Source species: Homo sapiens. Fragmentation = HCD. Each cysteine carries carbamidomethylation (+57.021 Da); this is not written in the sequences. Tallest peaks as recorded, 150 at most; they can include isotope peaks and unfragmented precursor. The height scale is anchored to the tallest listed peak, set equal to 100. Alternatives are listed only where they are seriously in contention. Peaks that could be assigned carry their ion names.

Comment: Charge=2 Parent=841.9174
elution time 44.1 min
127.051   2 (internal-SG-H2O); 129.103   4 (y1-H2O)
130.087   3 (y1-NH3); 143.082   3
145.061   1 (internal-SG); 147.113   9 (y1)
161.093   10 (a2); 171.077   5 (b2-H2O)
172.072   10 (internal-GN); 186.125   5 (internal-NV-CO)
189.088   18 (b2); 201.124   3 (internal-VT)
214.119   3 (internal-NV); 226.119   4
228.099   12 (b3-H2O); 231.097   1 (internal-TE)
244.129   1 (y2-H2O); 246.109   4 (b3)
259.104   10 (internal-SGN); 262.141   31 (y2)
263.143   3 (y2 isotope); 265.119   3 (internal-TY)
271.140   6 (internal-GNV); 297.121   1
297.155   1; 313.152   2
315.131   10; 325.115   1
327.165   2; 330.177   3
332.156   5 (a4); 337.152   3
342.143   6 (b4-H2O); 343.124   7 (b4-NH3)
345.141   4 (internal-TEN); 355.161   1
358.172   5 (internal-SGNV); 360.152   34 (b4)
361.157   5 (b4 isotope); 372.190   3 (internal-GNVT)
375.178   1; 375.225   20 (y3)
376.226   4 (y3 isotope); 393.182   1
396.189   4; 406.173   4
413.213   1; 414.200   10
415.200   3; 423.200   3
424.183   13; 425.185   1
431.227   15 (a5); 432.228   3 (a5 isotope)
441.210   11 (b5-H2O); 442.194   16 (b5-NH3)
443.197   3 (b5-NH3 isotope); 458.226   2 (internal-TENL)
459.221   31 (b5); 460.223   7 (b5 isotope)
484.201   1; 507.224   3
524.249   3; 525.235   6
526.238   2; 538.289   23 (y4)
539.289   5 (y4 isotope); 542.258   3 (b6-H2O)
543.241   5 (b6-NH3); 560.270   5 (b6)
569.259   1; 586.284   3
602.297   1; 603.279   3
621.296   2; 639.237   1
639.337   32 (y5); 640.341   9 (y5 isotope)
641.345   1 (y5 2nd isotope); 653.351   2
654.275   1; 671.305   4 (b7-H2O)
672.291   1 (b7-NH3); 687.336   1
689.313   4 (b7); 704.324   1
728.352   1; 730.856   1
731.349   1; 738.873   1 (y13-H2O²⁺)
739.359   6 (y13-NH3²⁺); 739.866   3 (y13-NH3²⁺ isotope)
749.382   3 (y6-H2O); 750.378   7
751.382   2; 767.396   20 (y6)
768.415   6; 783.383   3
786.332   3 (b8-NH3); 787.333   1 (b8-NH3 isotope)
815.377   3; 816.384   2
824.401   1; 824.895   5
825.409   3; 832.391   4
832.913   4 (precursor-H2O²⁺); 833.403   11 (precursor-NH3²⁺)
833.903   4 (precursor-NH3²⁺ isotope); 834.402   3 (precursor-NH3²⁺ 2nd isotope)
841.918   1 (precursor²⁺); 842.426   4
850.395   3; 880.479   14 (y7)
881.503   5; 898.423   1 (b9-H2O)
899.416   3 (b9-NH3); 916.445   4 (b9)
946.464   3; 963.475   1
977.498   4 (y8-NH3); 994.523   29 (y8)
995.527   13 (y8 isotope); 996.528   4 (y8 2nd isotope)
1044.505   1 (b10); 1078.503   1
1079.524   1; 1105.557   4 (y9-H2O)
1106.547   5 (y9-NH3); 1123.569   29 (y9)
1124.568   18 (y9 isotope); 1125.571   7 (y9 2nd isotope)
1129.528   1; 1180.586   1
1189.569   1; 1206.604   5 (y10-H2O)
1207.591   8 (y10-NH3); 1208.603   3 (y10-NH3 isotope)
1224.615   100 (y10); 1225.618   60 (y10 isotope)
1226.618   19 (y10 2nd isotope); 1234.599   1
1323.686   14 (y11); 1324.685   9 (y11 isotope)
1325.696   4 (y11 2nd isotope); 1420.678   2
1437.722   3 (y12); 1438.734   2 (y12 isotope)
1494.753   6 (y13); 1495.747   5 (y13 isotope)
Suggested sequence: TSGNVTENLQTYIDK - 0.99
Modifications: none
Elemental formula: C71H115N19O28
Calculated monoisotopic mass: 1681.8159 Da
Mass error: +2.6 ppm
Explained intensity: 83%
Protein match: ATPase PAAT (PAAT, Q9H8K7)
Residues: 264-278
Residues whose order the peaks leave open: T1-S2